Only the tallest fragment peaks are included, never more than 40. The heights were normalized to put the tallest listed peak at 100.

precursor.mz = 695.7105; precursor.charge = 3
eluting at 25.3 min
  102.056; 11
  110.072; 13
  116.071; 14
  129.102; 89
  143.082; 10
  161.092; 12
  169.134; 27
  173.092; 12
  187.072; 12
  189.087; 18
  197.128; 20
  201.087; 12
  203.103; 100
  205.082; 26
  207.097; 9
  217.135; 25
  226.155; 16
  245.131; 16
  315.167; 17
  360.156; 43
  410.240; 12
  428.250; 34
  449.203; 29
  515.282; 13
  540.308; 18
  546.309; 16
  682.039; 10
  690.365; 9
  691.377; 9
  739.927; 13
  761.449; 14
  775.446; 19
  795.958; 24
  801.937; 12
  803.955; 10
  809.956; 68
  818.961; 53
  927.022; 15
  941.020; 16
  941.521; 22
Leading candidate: LRKPEKERIEAQASPFDA (prob. 60%)
Identified fragments: 205.08 (y2+) | 449.20 (y4+) | 739.93 (b12++) | 775.45 (b13++) | 818.96 (b14++) | 941.02 (b16++) | 187.07 (y2-H2O+) | 809.96 (b14-H2O++) | 360.16 (PFD internal) | 102.06 (immonium E) | 941.52 (b16++ iso1)

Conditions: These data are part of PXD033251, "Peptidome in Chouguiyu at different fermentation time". The material is from Siniperca chuatsi. No digest: the peptides were measured without adding a protease. The instrument in this experiment was Q Exactive HF; ions were fragmented by HCD.